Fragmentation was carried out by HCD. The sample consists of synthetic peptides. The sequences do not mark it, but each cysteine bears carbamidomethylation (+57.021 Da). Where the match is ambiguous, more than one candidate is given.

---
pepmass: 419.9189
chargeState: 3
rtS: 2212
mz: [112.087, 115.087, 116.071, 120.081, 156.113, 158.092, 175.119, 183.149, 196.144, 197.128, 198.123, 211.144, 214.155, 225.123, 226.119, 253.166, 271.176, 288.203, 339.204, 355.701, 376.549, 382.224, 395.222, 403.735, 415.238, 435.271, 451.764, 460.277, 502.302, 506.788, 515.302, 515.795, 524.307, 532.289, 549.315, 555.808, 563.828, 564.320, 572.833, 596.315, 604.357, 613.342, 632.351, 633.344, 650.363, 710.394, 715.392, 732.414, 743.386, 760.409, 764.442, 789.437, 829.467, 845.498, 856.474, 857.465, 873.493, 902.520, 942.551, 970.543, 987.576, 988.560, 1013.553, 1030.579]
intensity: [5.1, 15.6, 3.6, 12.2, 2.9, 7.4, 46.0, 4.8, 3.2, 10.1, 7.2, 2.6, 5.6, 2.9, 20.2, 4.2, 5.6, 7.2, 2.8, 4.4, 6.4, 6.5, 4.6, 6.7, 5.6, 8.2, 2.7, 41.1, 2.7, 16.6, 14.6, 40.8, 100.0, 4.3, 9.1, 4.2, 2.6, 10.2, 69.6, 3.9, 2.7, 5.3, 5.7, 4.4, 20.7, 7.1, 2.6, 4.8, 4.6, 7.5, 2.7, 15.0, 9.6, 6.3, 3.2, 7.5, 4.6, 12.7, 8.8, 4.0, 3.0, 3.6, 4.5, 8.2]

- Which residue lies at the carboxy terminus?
  Arginine [R].

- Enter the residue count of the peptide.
  10 amino acid residues.

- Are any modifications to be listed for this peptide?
  No, nothing to report.

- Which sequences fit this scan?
  LPQIRTNFLR
Confidence: firm
Other contenders: none found

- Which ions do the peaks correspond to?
  524.31 (y8(2+)); 572.83 (y9(2+)); 175.12 (y1); 460.28 (y7(2+)); 515.80 (y8-NH3(2+)); 650.36 (y5); 226.12 (int(PQ)); 789.44 (y6-NH3); 515.30 (y8-H2O(2+)); 902.52 (y7-NH3); 120.08 (F immonium); 564.32 (y9-NH3(2+)); 549.32 (y4); 942.55 (a8); 1030.58 (y8-NH3); 435.27 (y3); 158.09 (y1-NH3); 288.20 (y2); 198.12 (int(PQ-CO)); 710.39 (int(PQIRTN)); 403.74 (y6(2+)); 382.22 (y9(3+)); 632.35 (y5-H2O); 271.18 (y2-NH3); 112.09 (R-NH3 immonium); 183.15 (a2); 395.22 (y6-NH3(2+)); 532.29 (y4-NH3); 970.54 (b8); 339.20 (b3); 451.76 (y7-NH3(2+)); 211.14 (b2); 563.83 (y9-H2O(2+))